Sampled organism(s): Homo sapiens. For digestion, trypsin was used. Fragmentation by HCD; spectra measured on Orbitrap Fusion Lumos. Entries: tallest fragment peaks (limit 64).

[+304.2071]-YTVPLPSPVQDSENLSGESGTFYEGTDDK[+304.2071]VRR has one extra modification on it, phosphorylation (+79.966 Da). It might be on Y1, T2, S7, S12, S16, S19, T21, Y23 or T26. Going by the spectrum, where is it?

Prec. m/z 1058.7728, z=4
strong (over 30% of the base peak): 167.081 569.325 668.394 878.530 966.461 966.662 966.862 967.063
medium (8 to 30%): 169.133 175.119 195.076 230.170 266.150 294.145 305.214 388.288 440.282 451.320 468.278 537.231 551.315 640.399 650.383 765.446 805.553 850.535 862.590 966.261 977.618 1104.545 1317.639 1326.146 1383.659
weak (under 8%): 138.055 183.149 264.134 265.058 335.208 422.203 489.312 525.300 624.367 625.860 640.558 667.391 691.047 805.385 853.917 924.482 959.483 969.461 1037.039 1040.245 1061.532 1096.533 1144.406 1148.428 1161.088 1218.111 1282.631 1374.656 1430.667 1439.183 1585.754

Modified at S7: [+304.2071]-YTVPLPS[+79.9663]PVQDSENLSGESGTFYEGTDDK[+304.2071]VRR. It is S7, and not T2, that fits b2 at 569.325, b3 at 668.394 and b5 at 878.530. When tested against y21^2+ at 1326.146 and y22^2+ at 1383.659, the placement at S7 holds and the placement at S12 does not. Fits S7, not Y1: b2 at 569.325, b3 at 668.394 and b5 at 878.530.

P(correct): 98%
Peak assignments: 175.119 [y1], 265.058 [int PS[+79.9663]], 305.214 [intact tag], 440.282 [a1], 468.278 [b1], 489.312 [y5^2+], 551.315 [b2-H2O], 569.325 [b2], 625.860 [y8^2+], 640.399 [a3], 650.383 [b3-H2O], 668.394 [b3], 765.446 [b4], 850.535 [a5], 862.590 [y4], 878.530 [b5], 924.482 [y13^2+], 959.483 [y14-NH3^2+], 977.618 [y5], 1104.545 [y17^2+], 1161.088 [y18^2+], 1218.111 [y19^2+], 1282.631 [y20^2+], 1317.639 [y21-NH3^2+], 1326.146 [y21^2+], 1374.656 [y22-H2O^2+], 1383.659 [y22^2+], 1439.183 [y23-NH3^2+]